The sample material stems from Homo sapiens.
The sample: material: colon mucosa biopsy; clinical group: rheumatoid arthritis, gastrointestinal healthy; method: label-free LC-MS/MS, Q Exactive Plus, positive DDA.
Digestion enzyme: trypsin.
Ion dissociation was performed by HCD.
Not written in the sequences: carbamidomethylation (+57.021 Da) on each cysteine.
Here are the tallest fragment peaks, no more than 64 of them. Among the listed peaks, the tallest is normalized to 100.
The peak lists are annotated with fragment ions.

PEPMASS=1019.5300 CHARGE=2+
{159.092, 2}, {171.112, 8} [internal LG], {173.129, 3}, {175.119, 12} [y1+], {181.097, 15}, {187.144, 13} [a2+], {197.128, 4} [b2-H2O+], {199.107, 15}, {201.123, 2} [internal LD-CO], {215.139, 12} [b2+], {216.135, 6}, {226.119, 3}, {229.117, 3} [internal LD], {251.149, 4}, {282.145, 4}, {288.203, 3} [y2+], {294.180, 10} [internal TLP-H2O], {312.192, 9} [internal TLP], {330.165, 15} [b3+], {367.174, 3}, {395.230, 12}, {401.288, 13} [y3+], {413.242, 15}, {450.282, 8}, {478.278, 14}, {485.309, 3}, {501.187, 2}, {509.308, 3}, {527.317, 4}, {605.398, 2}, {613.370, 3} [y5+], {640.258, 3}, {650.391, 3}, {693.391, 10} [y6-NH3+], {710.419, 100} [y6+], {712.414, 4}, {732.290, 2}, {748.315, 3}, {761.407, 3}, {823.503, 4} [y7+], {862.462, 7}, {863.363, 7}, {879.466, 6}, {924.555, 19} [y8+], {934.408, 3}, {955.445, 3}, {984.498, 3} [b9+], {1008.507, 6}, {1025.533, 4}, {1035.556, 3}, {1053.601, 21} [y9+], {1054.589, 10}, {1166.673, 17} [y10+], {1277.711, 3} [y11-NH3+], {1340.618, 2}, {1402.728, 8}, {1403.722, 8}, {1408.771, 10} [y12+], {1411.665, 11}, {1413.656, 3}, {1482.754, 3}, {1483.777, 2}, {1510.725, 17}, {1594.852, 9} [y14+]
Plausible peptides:
- TLDLGENQLETLPPDLLR at M+1, probable, 90%
Modified residues: none
Elemental formula: C89H149N23O31
Monoisotopic mass: 2036.0790 Da
Explained intensity: 56%
From protein: Leucine-rich alpha-2-glycoprotein (LRG1, P02750)
Position in protein: 192-209
Species: Homo sapiens
Observed mass: 2037.045 Da (M+1 peak)